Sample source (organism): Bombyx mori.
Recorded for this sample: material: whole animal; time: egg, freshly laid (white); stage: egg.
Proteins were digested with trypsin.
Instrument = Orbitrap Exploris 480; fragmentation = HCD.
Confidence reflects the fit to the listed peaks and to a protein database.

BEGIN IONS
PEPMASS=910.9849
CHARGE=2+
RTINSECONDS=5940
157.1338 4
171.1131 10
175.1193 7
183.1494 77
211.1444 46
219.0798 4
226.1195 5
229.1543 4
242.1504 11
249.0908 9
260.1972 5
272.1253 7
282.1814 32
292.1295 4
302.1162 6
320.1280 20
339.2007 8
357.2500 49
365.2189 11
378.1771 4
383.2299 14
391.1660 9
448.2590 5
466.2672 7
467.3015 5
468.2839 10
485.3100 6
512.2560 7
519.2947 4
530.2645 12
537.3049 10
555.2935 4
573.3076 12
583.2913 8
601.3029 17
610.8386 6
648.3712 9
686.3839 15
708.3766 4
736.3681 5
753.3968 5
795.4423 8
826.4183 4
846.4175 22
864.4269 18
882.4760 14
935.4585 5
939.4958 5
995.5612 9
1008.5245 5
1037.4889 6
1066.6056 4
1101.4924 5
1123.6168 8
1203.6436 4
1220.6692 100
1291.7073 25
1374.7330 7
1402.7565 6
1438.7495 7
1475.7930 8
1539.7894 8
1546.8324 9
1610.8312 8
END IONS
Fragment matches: 260.1972 y2 +LK, 357.2500 y3 +P, 485.3100 y4 +Q, 648.3712 y5 +Y, 795.4423 y6 +F, 882.4760 y7 +S, 995.5612 y8 +L, 1123.6168 y10 +GA, 1220.6692 y11 +P, 610.8386 y11^2, 1291.7073 y12 +A, 1438.7495 y13 +M(+15.99), 1539.7894 y14 +T, 1610.8312 y15 +A, 211.1444 b2 +PI, 282.1814 b3 +A, 383.2299 b4 +T, 530.2645 b5 +M(+15.99), 601.3029 b6 +A, 826.4183 b9 +PGA, 939.4958 b10 +L, 467.3015 y4-18, 468.2839 y4-17, 1203.6436 y11-17, 1475.7930 y14-64, 1546.8324 y15-64, 365.2189 b4-18, 466.2672 b5-64, 512.2560 b5-18, 537.3049 b6-64, 583.2913 b6-18, 1008.5245 b11-18, 183.1494 a2, 573.3076 a6, 219.0798 internal-M(+15.99)A, 226.1195 internal-QP, 242.1504 internal-GAL, 249.0908 internal-TM(+15.99), 292.1295 internal-YQ, 302.1162 internal-ATM(+15.99)-18, 320.1280 internal-ATM(+15.99), 339.2007 internal-QPL, 391.1660 internal-ATM(+15.99)A
ID: PIATM(+15.99)APGALSFYQPLK
Probability correct: 99%
Modified residues: oxidation on M5 | Chemical formula: C85H133N19O23S | Calculated mass: 1819.9542 Da | Precursor mass error: +0.6 ppm | Share of listed intensity explained: 81% | Backbone bonds with an ion: 13 of 16 | Observed mass: 1819.955 Da | Termini: one end was not made by the enzyme